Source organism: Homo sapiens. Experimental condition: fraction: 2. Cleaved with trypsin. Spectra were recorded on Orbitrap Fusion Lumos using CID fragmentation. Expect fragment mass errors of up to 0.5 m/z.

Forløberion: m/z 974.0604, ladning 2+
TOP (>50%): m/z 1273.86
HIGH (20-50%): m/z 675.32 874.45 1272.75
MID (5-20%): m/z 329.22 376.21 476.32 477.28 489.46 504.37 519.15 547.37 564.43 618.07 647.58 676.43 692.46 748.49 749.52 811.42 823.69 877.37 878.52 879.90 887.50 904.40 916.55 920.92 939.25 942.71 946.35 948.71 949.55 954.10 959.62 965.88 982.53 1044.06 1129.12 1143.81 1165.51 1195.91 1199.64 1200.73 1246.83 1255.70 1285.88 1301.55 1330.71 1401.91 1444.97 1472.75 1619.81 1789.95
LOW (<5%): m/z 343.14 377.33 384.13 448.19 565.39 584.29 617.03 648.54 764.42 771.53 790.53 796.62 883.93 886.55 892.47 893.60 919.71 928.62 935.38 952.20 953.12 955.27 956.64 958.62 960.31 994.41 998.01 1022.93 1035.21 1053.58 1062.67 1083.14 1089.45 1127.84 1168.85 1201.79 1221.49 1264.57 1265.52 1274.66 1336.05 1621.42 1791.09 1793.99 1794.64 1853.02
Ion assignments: 376.21 (y_1 +K(tmt)) | 504.37 (y_2 +Q) | 748.49 (y_4 +MI) | 877.37 (y_5 +E) | 1272.75 (y_9) | 329.22 (b_1 +(tmt)-V) | 476.32 (b_2 +F) | 547.37 (b_3 +A) | 675.32 (b_4 +Q) | 886.55 (b_6 +PN) | 1199.64 (b_9 +LAE) | 1330.71 (b_10 +M) | 1255.70 (y_9-NH3) | 982.53 (b_7-NH3) | 1053.58 (b_8-NH3) | 965.88 (precursor-NH3++) | 676.43 (b_4 isotope) | 1200.73 (b_9 isotope)
Assignment: (tmt)-VFAQPNLAEMIQK(tmt)
Conf.: firm
Monoisotopic mass: 1946.1065 Da
Precursor mass error: -0.1 ppm
Intensity explained: 27%
Bonds covered: 10 of 12
Protein match: Sphingomyelin phosphodiesterase 4 (SMPD4, Q9NXE4)
Location: 511-523
Taxon: Homo sapiens
Measured neutral mass: 1946.106 Da